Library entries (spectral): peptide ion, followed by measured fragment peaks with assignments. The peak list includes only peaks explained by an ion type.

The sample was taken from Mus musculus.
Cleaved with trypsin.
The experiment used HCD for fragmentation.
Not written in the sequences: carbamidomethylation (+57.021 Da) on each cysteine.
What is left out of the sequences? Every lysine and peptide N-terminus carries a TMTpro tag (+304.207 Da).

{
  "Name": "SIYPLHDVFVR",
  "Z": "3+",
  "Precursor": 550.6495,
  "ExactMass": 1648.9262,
  "ms2": [
  {"mz": 110.07, "intensity": 91, "label": "imm H"},
  {"mz": 120.08, "intensity": 10, "label": "imm F"},
  {"mz": 136.08, "intensity": 100, "label": "imm Y"},
  {"mz": 158.09, "intensity": 6, "label": "y1-NH3"},
  {"mz": 175.12, "intensity": 24, "label": "y1"},
  {"mz": 183.15, "intensity": 9, "label": "int. PL-CO"},
  {"mz": 211.14, "intensity": 3, "label": "int. PL"},
  {"mz": 219.15, "intensity": 3, "label": "int. VF-CO"},
  {"mz": 247.14, "intensity": 4, "label": "int. VF"},
  {"mz": 251.15, "intensity": 3, "label": "int. LH"},
  {"mz": 253.09, "intensity": 15, "label": "int. HD"},
  {"mz": 257.16, "intensity": 6, "label": "y2-NH3"},
  {"mz": 274.19, "intensity": 3, "label": "y2"},
  {"mz": 305.21, "intensity": 10, "label": "tag ion"},
  {"mz": 348.20, "intensity": 3, "label": "int. PLH"},
  {"mz": 352.16, "intensity": 6, "label": "int. HDV"},
  {"mz": 362.17, "intensity": 3, "label": "int. DVF"},
  {"mz": 386.71, "intensity": 28, "label": "y6^2"},
  {"mz": 392.25, "intensity": 33, "label": "b1"},
  {"mz": 404.23, "intensity": 3, "label": "y3-NH3"},
  {"mz": 421.26, "intensity": 7, "label": "y3"},
  {"mz": 463.23, "intensity": 5, "label": "int. PLHD"},
  {"mz": 477.34, "intensity": 12, "label": "a2"},
  {"mz": 487.32, "intensity": 10, "label": "b2-H2O"},
  {"mz": 491.78, "intensity": 4, "label": "y8^2"},
  {"mz": 499.23, "intensity": 4, "label": "int. HDVF"},
  {"mz": 505.33, "intensity": 70, "label": "b2"},
  {"mz": 520.32, "intensity": 43, "label": "y4"},
  {"mz": 562.30, "intensity": 3, "label": "int. PLHDV"},
  {"mz": 565.81, "intensity": 4, "label": "b7^2"},
  {"mz": 635.35, "intensity": 52, "label": "y5"},
  {"mz": 640.40, "intensity": 14, "label": "a3"},
  {"mz": 668.40, "intensity": 89, "label": "b3"},
  {"mz": 755.38, "intensity": 3, "label": "y6-NH3"},
  {"mz": 765.45, "intensity": 6, "label": "b4"},
  {"mz": 772.41, "intensity": 51, "label": "y6"},
  {"mz": 850.54, "intensity": 5, "label": "a5"},
  {"mz": 878.53, "intensity": 14, "label": "b5"},
  {"mz": 885.49, "intensity": 17, "label": "y7"},
  {"mz": 965.52, "intensity": 2, "label": "y8-NH3"},
  {"mz": 982.55, "intensity": 33, "label": "y8"},
  {"mz": 1145.61, "intensity": 5, "label": "y9"},
  {"mz": 1146.62, "intensity": 7, "label": "y9 13C"}
]
}
Probability correct: 0.99

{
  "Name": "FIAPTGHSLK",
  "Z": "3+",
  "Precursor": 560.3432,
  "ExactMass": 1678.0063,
  "ms2": [
  {"mz": 167.09, "intensity": 16, "label": "int. GH-CO"},
  {"mz": 195.09, "intensity": 10, "label": "int. GH"},
  {"mz": 225.10, "intensity": 9, "label": "int. HS"},
  {"mz": 305.21, "intensity": 13, "label": "tag ion"},
  {"mz": 394.75, "intensity": 24, "label": "y4^2"},
  {"mz": 423.26, "intensity": 12, "label": "y5^2"},
  {"mz": 451.32, "intensity": 72, "label": "y1"},
  {"mz": 452.28, "intensity": 21, "label": "b1"},
  {"mz": 513.31, "intensity": 11, "label": "y7-H2O^2"},
  {"mz": 514.80, "intensity": 24, "label": "b7^2"},
  {"mz": 522.31, "intensity": 16, "label": "y7^2"},
  {"mz": 537.37, "intensity": 5, "label": "a2"},
  {"mz": 549.31, "intensity": 20, "label": "b8-H2O^2"},
  {"mz": 554.34, "intensity": 68, "label": "prec-H2O^3"},
  {"mz": 557.83, "intensity": 7, "label": "y8^2"},
  {"mz": 558.31, "intensity": 36, "label": "b8^2"},
  {"mz": 564.40, "intensity": 55, "label": "y2"},
  {"mz": 565.37, "intensity": 40, "label": "b2"},
  {"mz": 605.85, "intensity": 9, "label": "b9-H2O^2"},
  {"mz": 636.40, "intensity": 89, "label": "b3"},
  {"mz": 651.44, "intensity": 100, "label": "y3"},
  {"mz": 788.50, "intensity": 9, "label": "y4"},
  {"mz": 834.50, "intensity": 19, "label": "b5"},
  {"mz": 845.52, "intensity": 10, "label": "y5"},
  {"mz": 873.51, "intensity": 6, "label": "b6-H2O"},
  {"mz": 891.53, "intensity": 67, "label": "b6"},
  {"mz": 946.57, "intensity": 10, "label": "y6"},
  {"mz": 1043.61, "intensity": 18, "label": "y7"}
]
}
Probability correct: 0.99

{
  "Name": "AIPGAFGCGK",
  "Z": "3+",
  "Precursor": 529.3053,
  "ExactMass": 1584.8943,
  "ms2": [
  {"mz": 120.08, "intensity": 100, "label": "imm F"},
  {"mz": 155.08, "intensity": 5, "label": "int. PG"},
  {"mz": 177.10, "intensity": 2, "label": "int. FG-CO"},
  {"mz": 190.06, "intensity": 4, "label": "int. GC-CO"},
  {"mz": 205.10, "intensity": 4, "label": "int. FG"},
  {"mz": 218.06, "intensity": 9, "label": "int. GC"},
  {"mz": 226.12, "intensity": 8, "label": "int. PGA"},
  {"mz": 305.21, "intensity": 5, "label": "tag ion"},
  {"mz": 334.69, "intensity": 20, "label": "y3^2"},
  {"mz": 348.26, "intensity": 2, "label": "a1"},
  {"mz": 363.20, "intensity": 3, "label": "y4^2"},
  {"mz": 365.13, "intensity": 3, "label": "int. FGC"},
  {"mz": 373.19, "intensity": 2, "label": "int. PGAF"},
  {"mz": 376.25, "intensity": 27, "label": "b1"},
  {"mz": 430.21, "intensity": 2, "label": "int. PGAFG"},
  {"mz": 436.74, "intensity": 4, "label": "y5^2"},
  {"mz": 451.32, "intensity": 27, "label": "y1"},
  {"mz": 461.34, "intensity": 4, "label": "a2"},
  {"mz": 489.34, "intensity": 73, "label": "b2"},
  {"mz": 508.34, "intensity": 87, "label": "y2"},
  {"mz": 523.30, "intensity": 3, "label": "prec-H2O^3"},
  {"mz": 549.29, "intensity": 6, "label": "y8^2"},
  {"mz": 643.41, "intensity": 38, "label": "b4"},
  {"mz": 668.37, "intensity": 30, "label": "y3"},
  {"mz": 686.45, "intensity": 10, "label": "a5"},
  {"mz": 714.45, "intensity": 88, "label": "b5"},
  {"mz": 725.39, "intensity": 48, "label": "y4"},
  {"mz": 833.52, "intensity": 3, "label": "a6"},
  {"mz": 861.52, "intensity": 15, "label": "b6"},
  {"mz": 872.46, "intensity": 6, "label": "y5"},
  {"mz": 918.54, "intensity": 14, "label": "b7"}
]
}
Probability correct: 0.99

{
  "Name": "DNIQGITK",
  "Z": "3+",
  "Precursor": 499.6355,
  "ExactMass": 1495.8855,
  "ms2": [
  {"mz": 143.12, "intensity": 10, "label": "int. GI-CO"},
  {"mz": 158.09, "intensity": 3, "label": "int. QG-CO"},
  {"mz": 171.11, "intensity": 2, "label": "int. GI"},
  {"mz": 186.09, "intensity": 6, "label": "int. QG"},
  {"mz": 215.14, "intensity": 1, "label": "int. IT"},
  {"mz": 242.15, "intensity": 1, "label": "int. IQ"},
  {"mz": 254.15, "intensity": 2, "label": "int. GIT-H2O"},
  {"mz": 272.16, "intensity": 2, "label": "int. GIT"},
  {"mz": 276.69, "intensity": 4, "label": "y2^2"},
  {"mz": 299.17, "intensity": 2, "label": "int. IQG"},
  {"mz": 305.21, "intensity": 5, "label": "tag ion"},
  {"mz": 352.74, "intensity": 2, "label": "y4-H2O^2"},
  {"mz": 416.76, "intensity": 2, "label": "y5-H2O^2"},
  {"mz": 420.24, "intensity": 13, "label": "b1"},
  {"mz": 451.32, "intensity": 31, "label": "y1"},
  {"mz": 506.29, "intensity": 7, "label": "a2"},
  {"mz": 516.27, "intensity": 3, "label": "b2-H2O"},
  {"mz": 517.26, "intensity": 1, "label": "b2-NH3"},
  {"mz": 534.28, "intensity": 100, "label": "b2"},
  {"mz": 534.35, "intensity": 3, "label": "y2-H2O"},
  {"mz": 552.37, "intensity": 70, "label": "y2"},
  {"mz": 619.37, "intensity": 17, "label": "a3"},
  {"mz": 629.36, "intensity": 1, "label": "b3-H2O"},
  {"mz": 647.37, "intensity": 37, "label": "b3"},
  {"mz": 665.45, "intensity": 4, "label": "y3"},
  {"mz": 704.46, "intensity": 2, "label": "y4-H2O"},
  {"mz": 722.47, "intensity": 27, "label": "y4"},
  {"mz": 747.43, "intensity": 2, "label": "a4"},
  {"mz": 775.43, "intensity": 11, "label": "b4"},
  {"mz": 804.45, "intensity": 1, "label": "a5"},
  {"mz": 815.42, "intensity": 4, "label": "b5-NH3"},
  {"mz": 832.45, "intensity": 29, "label": "b5"},
  {"mz": 833.51, "intensity": 3, "label": "y5-NH3"},
  {"mz": 850.53, "intensity": 1, "label": "y5"}
]
}
Probability correct: 0.99

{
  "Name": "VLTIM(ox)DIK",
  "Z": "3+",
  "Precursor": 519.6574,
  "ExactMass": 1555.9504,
  "ms2": [
  {"mz": 235.07, "intensity": 2, "label": "int. M(ox)D-CO"},
  {"mz": 261.13, "intensity": 3, "label": "int. IM(ox)"},
  {"mz": 263.07, "intensity": 20, "label": "int. M(ox)D"},
  {"mz": 282.71, "intensity": 1, "label": "y2^2"},
  {"mz": 305.21, "intensity": 5, "label": "tag ion"},
  {"mz": 376.15, "intensity": 14, "label": "int. IM(ox)D"},
  {"mz": 376.29, "intensity": 3, "label": "a1"},
  {"mz": 381.74, "intensity": 4, "label": "y4-CH4SO^2"},
  {"mz": 404.28, "intensity": 19, "label": "b1"},
  {"mz": 413.74, "intensity": 5, "label": "y4^2"},
  {"mz": 451.32, "intensity": 100, "label": "y1"},
  {"mz": 477.20, "intensity": 2, "label": "int. TIM(ox)D"},
  {"mz": 498.32, "intensity": 5, "label": "prec-CH4SO^3"},
  {"mz": 517.37, "intensity": 22, "label": "b2"},
  {"mz": 564.40, "intensity": 24, "label": "y2"},
  {"mz": 590.42, "intensity": 2, "label": "a3"},
  {"mz": 600.40, "intensity": 27, "label": "b3-H2O"},
  {"mz": 618.41, "intensity": 58, "label": "b3"},
  {"mz": 661.42, "intensity": 2, "label": "y3-H2O"},
  {"mz": 679.43, "intensity": 39, "label": "y3"},
  {"mz": 703.50, "intensity": 4, "label": "a4"},
  {"mz": 713.49, "intensity": 17, "label": "b4-H2O"},
  {"mz": 731.50, "intensity": 36, "label": "b4"},
  {"mz": 762.47, "intensity": 9, "label": "y4-CH4SO"},
  {"mz": 826.47, "intensity": 13, "label": "y4"},
  {"mz": 878.53, "intensity": 4, "label": "b5"},
  {"mz": 929.56, "intensity": 5, "label": "b6-CH4SO"},
  {"mz": 993.56, "intensity": 16, "label": "b6"}
]
}
Probability correct: 0.99